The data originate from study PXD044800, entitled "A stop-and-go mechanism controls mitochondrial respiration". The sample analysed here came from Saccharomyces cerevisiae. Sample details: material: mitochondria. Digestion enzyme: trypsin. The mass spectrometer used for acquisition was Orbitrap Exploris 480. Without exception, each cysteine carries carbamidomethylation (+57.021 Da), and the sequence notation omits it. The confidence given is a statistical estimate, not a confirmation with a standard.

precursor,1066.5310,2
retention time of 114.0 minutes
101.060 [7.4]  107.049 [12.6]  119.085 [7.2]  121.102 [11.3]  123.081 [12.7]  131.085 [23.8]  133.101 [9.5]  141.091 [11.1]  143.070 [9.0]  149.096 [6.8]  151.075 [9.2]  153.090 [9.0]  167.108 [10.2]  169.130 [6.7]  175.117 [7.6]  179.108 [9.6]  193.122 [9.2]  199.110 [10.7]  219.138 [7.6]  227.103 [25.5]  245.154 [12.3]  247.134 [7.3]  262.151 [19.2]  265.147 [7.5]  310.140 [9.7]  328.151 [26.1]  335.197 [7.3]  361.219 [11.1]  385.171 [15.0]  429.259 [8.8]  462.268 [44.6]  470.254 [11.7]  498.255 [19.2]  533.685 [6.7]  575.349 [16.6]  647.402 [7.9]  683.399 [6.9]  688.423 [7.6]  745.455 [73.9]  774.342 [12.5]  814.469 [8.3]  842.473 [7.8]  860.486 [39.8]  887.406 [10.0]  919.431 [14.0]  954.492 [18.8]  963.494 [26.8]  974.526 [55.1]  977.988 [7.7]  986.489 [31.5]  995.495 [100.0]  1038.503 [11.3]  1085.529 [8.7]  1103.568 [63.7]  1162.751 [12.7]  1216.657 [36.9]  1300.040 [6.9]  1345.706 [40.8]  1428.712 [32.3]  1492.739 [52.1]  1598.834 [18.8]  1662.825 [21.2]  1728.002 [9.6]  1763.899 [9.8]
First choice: AAPETGIM[+15.9949]ELENN[+0.9840]GLITVSR (prob. 98%)
Molecular formula: C89H150N24O34S; Share of listed intensity explained: 66%; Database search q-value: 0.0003; Order not shown by the fragments: P3-E4, G6-I7
Fragment annotation: 175.117: y1; 199.110: internal PE-CO; 227.103: internal PE; 262.151: y2; 310.140: internal PET-H2O; 328.151: internal PET; 361.219: y3; 385.171: internal PETG; 462.268: y4; 498.255: internal PETGI; 575.349: y5; 688.423: y6; 745.455: y7; 842.473: y8-H2O; 860.486: y8; 963.494: y18-CH4SO²⁺; 974.526: y9; 986.489: y18-H2O²⁺; 995.495: y18²⁺; 1103.568: y10; 1216.657: y11; 1345.706: y12; 1492.739: y13; 1598.834: y15-CH4SO; 1662.825: y15; 1763.899: y16